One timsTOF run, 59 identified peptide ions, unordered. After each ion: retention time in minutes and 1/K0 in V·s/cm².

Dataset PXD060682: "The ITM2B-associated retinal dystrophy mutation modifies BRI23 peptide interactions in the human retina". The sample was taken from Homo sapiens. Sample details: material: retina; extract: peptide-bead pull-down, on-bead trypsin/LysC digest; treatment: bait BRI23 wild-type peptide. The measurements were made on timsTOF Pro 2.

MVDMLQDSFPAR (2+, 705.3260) RT 32.0 min; 1/K0 = 0.978
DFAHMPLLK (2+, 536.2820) RT 30.7 min; 1/K0 = 0.900
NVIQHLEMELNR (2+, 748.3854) RT 33.9 min; 1/K0 = 1.034
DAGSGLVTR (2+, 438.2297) RT 10.0 min; 1/K0 = 0.780
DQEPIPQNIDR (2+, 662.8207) RT 16.9 min; 1/K0 = 0.950
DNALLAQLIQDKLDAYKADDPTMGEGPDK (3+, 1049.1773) RT 41.8 min; 1/K0 = 1.184
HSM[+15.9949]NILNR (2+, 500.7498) RT 8.5 min; 1/K0 = 0.854
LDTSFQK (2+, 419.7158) RT 11.5 min; 1/K0 = 0.757
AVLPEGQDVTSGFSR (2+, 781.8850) RT 24.9 min; 1/K0 = 1.040
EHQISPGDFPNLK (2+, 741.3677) RT 24.3 min; 1/K0 = 1.005
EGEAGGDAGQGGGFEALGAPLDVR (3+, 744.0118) RT 33.8 min; 1/K0 = 1.020
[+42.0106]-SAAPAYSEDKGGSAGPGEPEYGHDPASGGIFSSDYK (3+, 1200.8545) RT 27.7 min; 1/K0 = 1.184
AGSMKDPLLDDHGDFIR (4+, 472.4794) RT 27.4 min; 1/K0 = 0.823
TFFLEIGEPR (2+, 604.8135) RT 36.7 min; 1/K0 = 0.922
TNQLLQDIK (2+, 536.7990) RT 23.4 min; 1/K0 = 0.893
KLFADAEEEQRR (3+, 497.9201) RT 10.6 min; 1/K0 = 0.809
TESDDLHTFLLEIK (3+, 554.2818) RT 38.5 min; 1/K0 = 0.837
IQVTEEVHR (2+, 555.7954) RT 11.0 min; 1/K0 = 0.888
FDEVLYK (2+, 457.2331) RT 20.1 min; 1/K0 = 0.789
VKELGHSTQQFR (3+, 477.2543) RT 8.3 min; 1/K0 = 0.796
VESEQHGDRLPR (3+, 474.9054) RT 6.6 min; 1/K0 = 0.767
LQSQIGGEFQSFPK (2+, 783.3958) RT 28.7 min; 1/K0 = 1.040
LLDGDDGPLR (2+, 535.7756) RT 19.7 min; 1/K0 = 0.872
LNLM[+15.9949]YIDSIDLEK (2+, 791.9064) RT 36.7 min; 1/K0 = 1.073
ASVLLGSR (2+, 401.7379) RT 14.7 min; 1/K0 = 0.777
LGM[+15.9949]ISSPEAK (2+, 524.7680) RT 11.4 min; 1/K0 = 0.853
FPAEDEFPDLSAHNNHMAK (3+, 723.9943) RT 26.0 min; 1/K0 = 0.997
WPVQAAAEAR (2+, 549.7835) RT 18.6 min; 1/K0 = 0.886
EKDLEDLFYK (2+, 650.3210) RT 30.2 min; 1/K0 = 0.950
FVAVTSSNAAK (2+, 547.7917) RT 11.5 min; 1/K0 = 0.872
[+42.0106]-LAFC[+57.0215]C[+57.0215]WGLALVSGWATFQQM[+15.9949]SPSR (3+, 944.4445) RT 39.5 min; 1/K0 = 1.006
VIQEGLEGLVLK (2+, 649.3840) RT 34.6 min; 1/K0 = 0.957
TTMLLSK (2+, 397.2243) RT 15.0 min; 1/K0 = 0.759
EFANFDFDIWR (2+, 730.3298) RT 42.1 min; 1/K0 = 0.995
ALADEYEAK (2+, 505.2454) RT 11.5 min; 1/K0 = 0.847
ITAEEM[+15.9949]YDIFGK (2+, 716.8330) RT 38.5 min; 1/K0 = 0.982
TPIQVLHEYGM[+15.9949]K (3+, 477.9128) RT 27.9 min; 1/K0 = 0.797
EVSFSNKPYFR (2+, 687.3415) RT 20.9 min; 1/K0 = 0.994
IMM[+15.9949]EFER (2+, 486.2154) RT 23.8 min; 1/K0 = 0.836
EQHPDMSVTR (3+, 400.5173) RT 8.5 min; 1/K0 = 0.767
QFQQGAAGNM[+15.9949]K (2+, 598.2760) RT 8.9 min; 1/K0 = 0.889
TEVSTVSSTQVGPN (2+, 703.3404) RT 14.2 min; 1/K0 = 0.951
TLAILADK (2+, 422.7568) RT 23.6 min; 1/K0 = 0.778
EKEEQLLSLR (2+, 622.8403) RT 21.0 min; 1/K0 = 0.971
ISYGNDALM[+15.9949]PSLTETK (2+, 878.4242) RT 31.3 min; 1/K0 = 1.112
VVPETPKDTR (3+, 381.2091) RT 7.4 min; 1/K0 = 0.773
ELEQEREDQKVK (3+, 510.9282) RT 5.9 min; 1/K0 = 0.779
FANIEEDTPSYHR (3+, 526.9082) RT 17.5 min; 1/K0 = 0.825
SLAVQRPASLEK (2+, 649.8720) RT 13.8 min; 1/K0 = 0.970
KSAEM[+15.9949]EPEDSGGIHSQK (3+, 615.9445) RT 7.3 min; 1/K0 = 0.883
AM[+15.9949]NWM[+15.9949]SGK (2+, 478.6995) RT 19.3 min; 1/K0 = 0.795
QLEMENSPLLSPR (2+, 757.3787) RT 29.6 min; 1/K0 = 1.042
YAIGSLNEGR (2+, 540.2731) RT 18.0 min; 1/K0 = 0.886
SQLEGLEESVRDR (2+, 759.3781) RT 21.6 min; 1/K0 = 1.062
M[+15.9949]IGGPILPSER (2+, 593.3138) RT 22.3 min; 1/K0 = 0.904
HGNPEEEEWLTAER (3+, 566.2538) RT 21.9 min; 1/K0 = 0.835
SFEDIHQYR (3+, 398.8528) RT 14.6 min; 1/K0 = 0.750
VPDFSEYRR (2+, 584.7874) RT 17.4 min; 1/K0 = 0.908
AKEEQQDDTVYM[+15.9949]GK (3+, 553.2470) RT 10.1 min; 1/K0 = 0.811